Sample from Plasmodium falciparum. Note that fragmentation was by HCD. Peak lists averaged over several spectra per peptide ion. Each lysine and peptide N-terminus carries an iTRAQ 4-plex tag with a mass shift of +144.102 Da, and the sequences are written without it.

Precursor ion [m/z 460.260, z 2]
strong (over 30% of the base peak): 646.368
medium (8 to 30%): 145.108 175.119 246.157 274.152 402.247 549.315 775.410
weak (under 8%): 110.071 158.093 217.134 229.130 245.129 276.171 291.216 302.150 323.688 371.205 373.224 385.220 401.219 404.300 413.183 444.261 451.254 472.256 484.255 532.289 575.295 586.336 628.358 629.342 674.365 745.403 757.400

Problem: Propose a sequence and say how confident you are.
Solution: {"EPFGVAR": "99%"}

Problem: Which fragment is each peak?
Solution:
  145.108 whole tag
  158.093 y1-NH3
  175.119 y1
  217.134 internal PF-CO
  229.130 y2-NH3
  245.129 internal PF
  246.157 y2
  274.152 b1
  302.150 internal PFG
  323.688 y6^2
  371.205 b2
  385.220 y4-NH3
  401.219 internal PFGV
  402.247 y4
  451.254 precursor-H2O^2
  472.256 internal PFGVA
  532.289 y5-NH3
  549.315 y5
  575.295 b4
  629.342 y6-NH3
  646.368 y6
  674.365 b5
  745.403 b6